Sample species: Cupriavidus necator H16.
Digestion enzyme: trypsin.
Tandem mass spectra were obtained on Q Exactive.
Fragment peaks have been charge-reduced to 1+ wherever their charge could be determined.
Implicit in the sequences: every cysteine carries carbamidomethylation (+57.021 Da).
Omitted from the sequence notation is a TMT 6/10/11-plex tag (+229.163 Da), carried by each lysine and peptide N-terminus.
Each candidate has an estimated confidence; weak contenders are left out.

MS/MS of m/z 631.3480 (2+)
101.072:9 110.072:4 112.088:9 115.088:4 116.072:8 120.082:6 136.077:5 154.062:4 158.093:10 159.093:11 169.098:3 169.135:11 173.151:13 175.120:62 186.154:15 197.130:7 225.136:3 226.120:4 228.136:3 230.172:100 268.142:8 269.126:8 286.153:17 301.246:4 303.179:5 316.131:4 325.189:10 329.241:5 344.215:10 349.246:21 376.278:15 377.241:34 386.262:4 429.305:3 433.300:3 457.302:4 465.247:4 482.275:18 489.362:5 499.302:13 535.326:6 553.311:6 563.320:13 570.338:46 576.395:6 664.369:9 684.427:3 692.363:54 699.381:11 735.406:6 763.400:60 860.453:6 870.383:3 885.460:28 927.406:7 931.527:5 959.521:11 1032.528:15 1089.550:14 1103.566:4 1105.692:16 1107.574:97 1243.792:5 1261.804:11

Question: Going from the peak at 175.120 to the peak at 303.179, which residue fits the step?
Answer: Here the gap is 128.059, a match for glutamine (Q) with its residue mass of 128.059.

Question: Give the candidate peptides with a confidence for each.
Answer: FWEAPVQR - confident

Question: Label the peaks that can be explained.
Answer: {"230.172": "intact tag", "175.120": "y1", "763.400": "b4", "692.363": "b3", "570.338": "y5", "377.241": "b1", "885.460": "y7", "349.246": "a1", "482.275": "y4-NH3", "286.153": "y2-NH3", "563.320": "b2", "499.302": "y4", "169.135": "internal-PV-CO", "959.521": "b6", "159.093": "immonium W", "699.381": "y6", "325.189": "internal-PVQ", "158.093": "y1-NH3", "101.072": "immonium Q", "664.369": "a3", "112.088": "immonium R-NH3", "197.130": "internal-PV", "860.453": "b5", "553.311": "y5-NH3", "120.082": "immonium F", "535.326": "a2", "735.406": "a4", "931.527": "a6", "303.179": "y2", "316.131": "internal-WE", "169.098": "internal-AP", "228.136": "internal-VQ"}

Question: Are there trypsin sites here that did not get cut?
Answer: Count: 0.

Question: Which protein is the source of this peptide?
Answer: Fructose-1,6-bisphosphatase class 1 2 (fbp2, P19911), residues 224 to 231 (other genes whose proteins hold it: 1).

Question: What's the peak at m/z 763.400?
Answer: What appears at m/z 763.400 is b4, namely the first 4 residues (FWEA), charge 1+.